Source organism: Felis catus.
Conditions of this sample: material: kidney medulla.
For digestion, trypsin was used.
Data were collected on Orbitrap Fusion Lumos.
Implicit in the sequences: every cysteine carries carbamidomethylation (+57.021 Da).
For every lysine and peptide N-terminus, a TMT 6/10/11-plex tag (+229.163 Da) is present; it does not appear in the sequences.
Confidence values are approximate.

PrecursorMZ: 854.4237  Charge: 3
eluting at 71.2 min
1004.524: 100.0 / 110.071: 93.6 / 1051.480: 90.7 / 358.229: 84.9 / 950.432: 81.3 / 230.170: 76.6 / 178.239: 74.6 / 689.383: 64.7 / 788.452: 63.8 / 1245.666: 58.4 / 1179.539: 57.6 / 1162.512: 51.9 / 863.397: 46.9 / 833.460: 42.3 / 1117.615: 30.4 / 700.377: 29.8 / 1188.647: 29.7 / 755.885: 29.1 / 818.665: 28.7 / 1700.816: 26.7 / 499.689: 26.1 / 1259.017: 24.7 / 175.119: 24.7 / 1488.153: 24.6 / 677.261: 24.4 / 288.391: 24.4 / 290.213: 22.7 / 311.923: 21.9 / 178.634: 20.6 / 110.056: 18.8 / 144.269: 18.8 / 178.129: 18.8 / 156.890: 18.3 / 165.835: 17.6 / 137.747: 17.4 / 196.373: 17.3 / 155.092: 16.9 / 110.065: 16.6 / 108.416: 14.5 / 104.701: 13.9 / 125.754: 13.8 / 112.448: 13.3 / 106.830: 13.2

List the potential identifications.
{"QPYAVSELAGHQTSAESWGTGR": "99%"}

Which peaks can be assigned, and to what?
* 110.071 = immonium H
* 175.119 = y1
* 230.170 = tag ion
* 358.229 = b1
* 689.383 = b4
* 788.452 = b5
* 863.397 = y8
* 950.432 = y9
* 1004.524 = b7
* 1051.480 = y10
* 1117.615 = b8
* 1162.512 = y11-17
* 1179.539 = y11
* 1188.647 = b9
* 1245.666 = b10

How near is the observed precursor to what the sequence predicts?
The theoretical value, m/z 854.4242, yields a relative error of -0.6 ppm.

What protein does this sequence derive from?
Large ribosomal subunit protein uL4 (RPL4, A0ABI7XSW3), residues 73 to 94.